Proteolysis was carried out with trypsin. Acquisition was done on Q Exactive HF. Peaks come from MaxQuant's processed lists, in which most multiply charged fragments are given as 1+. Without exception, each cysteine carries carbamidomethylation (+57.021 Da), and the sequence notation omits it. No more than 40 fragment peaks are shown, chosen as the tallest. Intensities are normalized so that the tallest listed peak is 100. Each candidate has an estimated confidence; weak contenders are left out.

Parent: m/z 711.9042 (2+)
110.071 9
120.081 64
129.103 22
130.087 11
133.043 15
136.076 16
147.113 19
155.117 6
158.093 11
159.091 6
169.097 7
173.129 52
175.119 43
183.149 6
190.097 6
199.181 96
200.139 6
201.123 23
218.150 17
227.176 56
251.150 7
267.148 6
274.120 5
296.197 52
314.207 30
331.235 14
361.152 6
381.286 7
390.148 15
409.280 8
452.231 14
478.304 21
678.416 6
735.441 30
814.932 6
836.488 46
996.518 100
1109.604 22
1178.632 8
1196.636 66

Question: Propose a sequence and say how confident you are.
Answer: LLSICTGSLFLAK - 99%

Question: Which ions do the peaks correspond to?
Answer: imm(F) = 120.081, y1-H2O = 129.103, y1-NH3 = 130.087, imm(C(cam)) = 133.043, y1 = 147.113, a2 = 199.181, y2-H2O = 200.139, y2-NH3 = 201.123, y2 = 218.150, b2 = 227.176, int. IC = 274.120, b3-H2O = 296.197, b3 = 314.207, y3 = 331.235, int. SIC = 361.152, b4-H2O = 409.280, y4 = 478.304, y6 = 678.416, y7 = 735.441, y8 = 836.488, y9 = 996.518, y10 = 1109.604, y11-H2O = 1178.632, y11 = 1196.636

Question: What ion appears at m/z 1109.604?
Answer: Ion: y10. m/z: 1109.604. Corresponds to the last 10 residues (ICTGSLFLAK), charge 1+.

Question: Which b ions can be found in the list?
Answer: b2 and b3.

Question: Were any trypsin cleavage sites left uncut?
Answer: No, none.

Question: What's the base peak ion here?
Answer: The peak at m/z 996.518 comes from y9, that is, the last 9 residues (CTGSLFLAK), charge 1+.